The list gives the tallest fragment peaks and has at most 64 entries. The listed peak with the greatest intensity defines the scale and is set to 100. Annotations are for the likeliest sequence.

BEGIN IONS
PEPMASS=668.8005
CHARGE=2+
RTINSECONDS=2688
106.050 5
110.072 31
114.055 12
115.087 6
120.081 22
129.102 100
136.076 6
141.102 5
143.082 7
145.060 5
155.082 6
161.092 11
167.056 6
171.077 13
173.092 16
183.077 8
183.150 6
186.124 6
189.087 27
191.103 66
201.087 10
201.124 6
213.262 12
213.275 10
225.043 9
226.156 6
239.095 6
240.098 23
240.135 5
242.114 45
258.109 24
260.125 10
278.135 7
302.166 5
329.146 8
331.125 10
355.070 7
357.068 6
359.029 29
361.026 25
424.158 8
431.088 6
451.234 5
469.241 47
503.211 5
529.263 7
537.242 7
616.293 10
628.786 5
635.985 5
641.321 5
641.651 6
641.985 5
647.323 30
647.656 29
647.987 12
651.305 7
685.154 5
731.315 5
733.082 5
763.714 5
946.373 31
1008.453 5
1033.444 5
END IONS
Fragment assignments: {"191.103": "y2", "278.135": "y3", "1008.453": "y10", "114.055": "b1", "201.087": "b2", "258.109": "b3", "329.146": "b4", "946.373": "b10", "260.125": "y3-H2O", "183.077": "b2-H2O", "240.098": "b3-H2O", "173.092": "a2", "331.125": "internal SGAD"}
Peptide matches:
* [Acetyl]-ASGADSKGDDLSTA [0.99]
Modified residues: acetylation on the N-terminus; Matched intensity: 26%; Cleavages seen: 7 of 13; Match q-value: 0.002; From protein: Transitional endoplasmic reticulum ATPase (VCP, P55072)

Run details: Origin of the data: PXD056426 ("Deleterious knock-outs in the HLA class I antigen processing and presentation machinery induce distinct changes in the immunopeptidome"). Taxonomy: Homo sapiens. Sample details: strain: HAP1; material: cultured cells; extract: HLA class I immunopeptides (W6/32 immunoprecipitation). Undigested sample; no protease applied. How were the spectra acquired? On Q Exactive HF, using HCD.